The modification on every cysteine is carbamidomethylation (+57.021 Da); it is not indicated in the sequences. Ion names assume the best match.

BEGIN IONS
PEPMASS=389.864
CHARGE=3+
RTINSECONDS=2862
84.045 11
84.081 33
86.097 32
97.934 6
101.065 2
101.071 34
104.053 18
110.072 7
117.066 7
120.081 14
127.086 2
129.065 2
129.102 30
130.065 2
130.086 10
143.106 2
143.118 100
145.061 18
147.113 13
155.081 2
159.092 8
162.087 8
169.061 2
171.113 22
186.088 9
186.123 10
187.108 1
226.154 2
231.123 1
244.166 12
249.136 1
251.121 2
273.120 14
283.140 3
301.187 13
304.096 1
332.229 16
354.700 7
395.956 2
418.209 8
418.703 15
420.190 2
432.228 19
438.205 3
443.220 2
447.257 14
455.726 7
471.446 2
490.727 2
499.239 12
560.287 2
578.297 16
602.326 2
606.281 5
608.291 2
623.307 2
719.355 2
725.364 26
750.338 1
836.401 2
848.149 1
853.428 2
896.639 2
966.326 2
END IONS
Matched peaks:
y1	147.11
y3	332.23
y4	447.26
y5	578.30
y6	725.36
y7	853.43
y8++	455.73
y9++	499.24
b2	171.11
b5	443.22
y1-H2O	129.10
y1-NH3	130.09
y5-H2O	560.29
y7-NH3	836.40
y7-H2O++	418.21
y7-NH3++	418.70
y9-NH3++	490.73
a2	143.12
int(SG-CO)	117.07
int(SG)	145.06
int(GQ)	186.09
int(GK)	186.12
int(VS)	187.11
int(SGQ)	273.12
int(MDG)	304.10
int(SGQF)	420.19
imm Q-NH3	84.05
imm K-NH3	84.08
imm Q	101.07
imm M	104.05
imm F	120.08
Peptide matches: {"AVSGQFMDGKK": 0.99}
Elemental formula: C50H82N14O16S | Calculated mass: 1166.5754 Da | Intensity explained: 75% | Protein: Myosin motor domain-containing protein (NEMVEDRAFT_v1g60683, A7RUF8) | Position in protein: 12-22 | Species: Nematostella vectensis | Specificity: one end was not made by the enzyme | Order taken from the database: A1-V2, G9-K10

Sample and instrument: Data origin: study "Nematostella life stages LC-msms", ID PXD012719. Derived from Nematostella vectensis. Peptides were produced with trypsin as the protease. Run on Q Exactive, fragmented with HCD.